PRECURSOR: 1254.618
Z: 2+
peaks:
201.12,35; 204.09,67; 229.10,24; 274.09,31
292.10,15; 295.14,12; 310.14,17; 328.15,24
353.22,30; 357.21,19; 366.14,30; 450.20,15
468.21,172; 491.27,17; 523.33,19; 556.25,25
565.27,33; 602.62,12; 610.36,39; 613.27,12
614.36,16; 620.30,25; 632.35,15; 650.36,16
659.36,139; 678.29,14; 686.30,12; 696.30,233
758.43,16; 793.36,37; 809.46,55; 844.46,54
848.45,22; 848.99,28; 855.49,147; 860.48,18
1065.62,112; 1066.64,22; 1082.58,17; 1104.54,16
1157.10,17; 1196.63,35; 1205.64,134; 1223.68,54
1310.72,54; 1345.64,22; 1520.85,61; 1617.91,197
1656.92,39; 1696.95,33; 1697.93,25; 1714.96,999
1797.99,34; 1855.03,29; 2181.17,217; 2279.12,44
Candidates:
#1 PMPTEGT[+79.9663]PPPLSGTPIPVPAYFR[+6.0201]: secure, 99%
Molecular formula: C107[13C]6H173N26O34PS
Calculated monoisotopic mass: 2507.2267 Da
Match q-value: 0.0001
Protein: Membrane-associated tyrosine- and threonine-specific cdc2-inhibitory kinase (PKMYT1, Q99640)
Location: 11-33
Protein's organism: Homo sapiens
Precursor neutral mass: 2507.221 Da
Assignments:
491.27	y3
659.36	y5
758.43	y6
855.49	y7
1065.62	y9
1223.68	y11
1310.72	y12
1520.85	y14
1617.91	y15
809.46	y15 2+
1714.96	y16
229.10	b2
556.25	b5
613.27	b6
1696.95	y16-H2O
1697.93	y16-NH3
848.99	y16-H2O 2+
1797.99	y17-H3PO4
1855.03	y18-H3PO4
1157.10	y22-H3PO4 2+
696.30	b7-H3PO4
793.36	b8-H3PO4
1345.64	b14-H3PO4
1205.64	prec-H3PO4 2+
201.12	int LS
310.14	int PTE-H2O
328.15	int PTE

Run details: Sampled organism(s): Homo sapiens. Peptides were produced with trypsin as the protease. MS/MS acquired on Q Exactive HF-X. Fragments with a clear isotope pattern were recalculated as singly charged ions.